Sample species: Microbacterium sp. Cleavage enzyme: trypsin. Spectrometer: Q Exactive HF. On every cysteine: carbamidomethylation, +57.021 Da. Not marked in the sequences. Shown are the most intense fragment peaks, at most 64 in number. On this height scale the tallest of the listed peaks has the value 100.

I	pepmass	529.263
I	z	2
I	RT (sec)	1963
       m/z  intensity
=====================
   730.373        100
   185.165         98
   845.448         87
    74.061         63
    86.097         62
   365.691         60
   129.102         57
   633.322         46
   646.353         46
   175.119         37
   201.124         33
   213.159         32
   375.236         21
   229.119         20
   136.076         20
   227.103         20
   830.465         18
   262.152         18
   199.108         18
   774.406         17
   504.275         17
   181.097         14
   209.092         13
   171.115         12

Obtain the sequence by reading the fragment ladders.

The neutral mass is 1056.511 Da for the 2+ precursor at m/z 529.263.

The y ions, taken from the C-terminus, build up from water plus a proton (19.018):
y1 175.119: +156.101 = R
y2 262.152: +87.033 = S
y3 375.236: +113.084 = L/I
y4 504.275: +129.039 = E
y5 633.322: +129.047 = E
y6 730.373: +97.051 = P
Delta (MH+ - last y): 327.15 = an unresolved gap

Partial sequence: {327.15}PEELSR. Leu and Ile weigh the same, so both are written L.

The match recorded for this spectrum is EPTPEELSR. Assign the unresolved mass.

Gap 327.15 -> EPT (327.143)
The peptide's calculated mass is 1056.509 Da.

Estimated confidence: confident, 99%
What each peak is: y1+ +R = 175.119 | y2+ +S = 262.152 | y3+ +L = 375.236 | y4+ +E = 504.275 | y5+ +E = 633.322 | y6+ +P = 730.373 | y6++ = 365.691 | b2+ +EP = 227.103 | b2-H2O+ = 209.092 | a2+ = 199.108 | int(LS) = 201.124 | immonium T = 74.061 | immonium L/I = 86.097